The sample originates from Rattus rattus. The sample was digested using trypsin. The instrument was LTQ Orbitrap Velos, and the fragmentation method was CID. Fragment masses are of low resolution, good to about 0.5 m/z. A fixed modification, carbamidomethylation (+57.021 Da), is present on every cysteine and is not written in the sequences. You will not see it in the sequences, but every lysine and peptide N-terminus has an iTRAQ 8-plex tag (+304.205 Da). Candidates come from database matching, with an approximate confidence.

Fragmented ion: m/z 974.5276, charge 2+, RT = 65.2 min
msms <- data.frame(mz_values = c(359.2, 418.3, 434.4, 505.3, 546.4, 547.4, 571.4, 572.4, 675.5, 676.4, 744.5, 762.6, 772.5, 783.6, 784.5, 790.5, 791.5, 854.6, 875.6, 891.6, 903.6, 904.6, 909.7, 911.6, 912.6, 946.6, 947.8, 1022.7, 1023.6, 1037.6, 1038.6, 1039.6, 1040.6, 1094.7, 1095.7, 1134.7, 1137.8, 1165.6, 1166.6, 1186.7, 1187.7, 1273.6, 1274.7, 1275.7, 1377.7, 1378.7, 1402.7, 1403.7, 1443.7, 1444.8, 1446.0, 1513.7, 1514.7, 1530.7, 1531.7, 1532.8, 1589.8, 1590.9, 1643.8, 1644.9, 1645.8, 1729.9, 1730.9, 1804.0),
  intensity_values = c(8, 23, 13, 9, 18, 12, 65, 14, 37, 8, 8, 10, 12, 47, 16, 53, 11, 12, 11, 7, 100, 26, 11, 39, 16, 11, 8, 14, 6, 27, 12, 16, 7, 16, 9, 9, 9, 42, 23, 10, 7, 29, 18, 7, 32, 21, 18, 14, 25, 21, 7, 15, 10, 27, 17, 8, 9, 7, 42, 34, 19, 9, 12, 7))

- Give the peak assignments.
  359.2 y3 +SPR; 571.4 y5 +VI; 783.6 y7 +PD; 854.6 y8 +A; 911.6 y9 +G; 1039.6 y10 +Q; 1186.7 y11 +F; 1273.6 y12 +S; 1402.7 y13 +E; 1530.7 y14 +Q; 418.3 b1 +L; 546.4 b2 +Q; 675.5 b3 +E; 762.6 b4 +S; 1037.6 b6 +FQ; 1094.7 b7 +G; 1165.6 b8 +A; 1377.7 b10 +PD; 1589.8 b12 +VI; 1513.7 y14-NH3; 744.5 b4-H2O; 891.6 b5-H2O; 572.4 y5 M+1; 676.4 b3 M+1; 784.5 y7 M+1; 912.6 y9 M+1; 1038.6 b6 M+1; 1040.6 y10 M+1; 1095.7 b7 M+1; 1166.6 b8 M+1; 1187.7 y11 M+1; 1274.7 y12 M+1; 1378.7 b10 M+1; 1403.7 y13 M+1; 1514.7 y14-NH3 M+1; 1531.7 y14 M+1; 1590.9 b12 M+1

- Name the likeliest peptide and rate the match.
  LQESFQGAPDVISPR
Reliability: very strong, 99%

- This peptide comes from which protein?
  Tripartite motif-containing protein 46 (Trim46, A0A0G2JXN2, Rattus norvegicus), residues 615 to 629.

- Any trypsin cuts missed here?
  Zero missed sites.